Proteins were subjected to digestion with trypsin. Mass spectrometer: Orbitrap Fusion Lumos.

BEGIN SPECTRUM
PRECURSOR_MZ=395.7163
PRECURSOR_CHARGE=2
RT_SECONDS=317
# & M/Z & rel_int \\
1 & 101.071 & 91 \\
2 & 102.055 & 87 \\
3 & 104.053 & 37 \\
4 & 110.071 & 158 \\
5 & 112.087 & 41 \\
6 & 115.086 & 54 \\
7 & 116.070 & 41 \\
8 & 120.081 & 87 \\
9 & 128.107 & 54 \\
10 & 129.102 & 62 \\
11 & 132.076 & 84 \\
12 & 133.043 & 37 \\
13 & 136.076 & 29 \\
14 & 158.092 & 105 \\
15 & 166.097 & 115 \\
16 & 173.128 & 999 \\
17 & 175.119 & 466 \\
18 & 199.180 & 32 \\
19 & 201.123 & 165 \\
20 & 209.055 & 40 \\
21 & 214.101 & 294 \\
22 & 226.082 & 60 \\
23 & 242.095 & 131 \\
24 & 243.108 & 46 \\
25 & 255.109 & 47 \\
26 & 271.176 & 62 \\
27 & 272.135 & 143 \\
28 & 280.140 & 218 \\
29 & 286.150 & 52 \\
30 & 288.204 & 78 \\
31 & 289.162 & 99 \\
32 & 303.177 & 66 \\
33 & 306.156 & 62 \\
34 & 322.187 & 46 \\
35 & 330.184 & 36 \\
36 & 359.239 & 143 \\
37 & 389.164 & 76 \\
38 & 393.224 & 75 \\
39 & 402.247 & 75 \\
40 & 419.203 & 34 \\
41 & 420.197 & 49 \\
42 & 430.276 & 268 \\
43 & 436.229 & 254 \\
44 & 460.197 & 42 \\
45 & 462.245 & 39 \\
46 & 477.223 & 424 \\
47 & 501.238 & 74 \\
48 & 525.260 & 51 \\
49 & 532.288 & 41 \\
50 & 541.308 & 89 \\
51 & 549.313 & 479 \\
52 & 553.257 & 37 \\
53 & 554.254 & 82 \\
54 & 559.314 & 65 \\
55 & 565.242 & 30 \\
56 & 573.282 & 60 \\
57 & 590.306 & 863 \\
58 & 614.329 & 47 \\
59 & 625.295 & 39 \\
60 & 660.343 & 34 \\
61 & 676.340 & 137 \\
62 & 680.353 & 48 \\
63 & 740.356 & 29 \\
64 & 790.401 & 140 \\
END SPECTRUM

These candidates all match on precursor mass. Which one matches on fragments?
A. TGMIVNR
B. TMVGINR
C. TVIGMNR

It is C, TVIGMNR. Number of matched b and y ions: 2 for A, 3 for B and 6 for C.

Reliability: firm, 99%
Assigned peaks: M immonium 104.053, R-NH3 immonium 112.087, y1-NH3 158.092, a2 173.128, y1 175.119, b2 201.123, y2-NH3 272.135, y2 289.162, y3 420.197, y4-NH3 460.197, y4 477.223, y5-NH3 573.282, y5 590.306